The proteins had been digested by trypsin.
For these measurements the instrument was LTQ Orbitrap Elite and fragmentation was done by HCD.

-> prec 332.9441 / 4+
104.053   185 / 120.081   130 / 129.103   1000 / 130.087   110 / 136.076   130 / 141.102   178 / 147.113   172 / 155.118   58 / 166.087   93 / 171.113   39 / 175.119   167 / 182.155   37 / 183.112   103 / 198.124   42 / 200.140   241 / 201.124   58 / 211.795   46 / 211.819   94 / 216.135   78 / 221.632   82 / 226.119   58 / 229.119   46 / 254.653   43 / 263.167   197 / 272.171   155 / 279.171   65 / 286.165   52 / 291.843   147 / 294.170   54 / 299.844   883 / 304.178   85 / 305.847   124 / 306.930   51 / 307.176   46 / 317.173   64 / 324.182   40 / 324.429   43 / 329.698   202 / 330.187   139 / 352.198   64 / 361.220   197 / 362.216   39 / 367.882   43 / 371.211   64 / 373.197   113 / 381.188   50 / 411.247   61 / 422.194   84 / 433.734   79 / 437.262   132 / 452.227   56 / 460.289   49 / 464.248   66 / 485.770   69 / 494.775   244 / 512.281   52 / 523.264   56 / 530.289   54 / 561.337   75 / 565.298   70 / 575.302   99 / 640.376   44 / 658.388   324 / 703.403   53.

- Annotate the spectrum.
  y1 147.113, y4 460.289, y5 561.337, y6 658.388, y6++ 329.698, y8++ 437.262, y8+++ 291.843, y9++ 494.775, y9+++ 330.187, y10+++ 367.882, y1-H2O 129.103, y1-NH3 130.087, y6-H2O 640.376, y9-H2O++ 485.770, a2 200.140, internal PTANK 512.281

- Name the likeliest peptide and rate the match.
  {"NILDSKPTANKK": "99%"}

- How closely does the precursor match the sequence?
  Against the calculated m/z of 332.9438, the error is +1.0 ppm.

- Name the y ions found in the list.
  y1, y4, y5, y6, y8, y9 and y10.

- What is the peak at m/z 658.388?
  m/z 658.388: y6, the last 6 residues (PTANKK), charge 1+.

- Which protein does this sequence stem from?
  Coronin-1C (CORO1C, Q9ULV4), residues 408 to 419.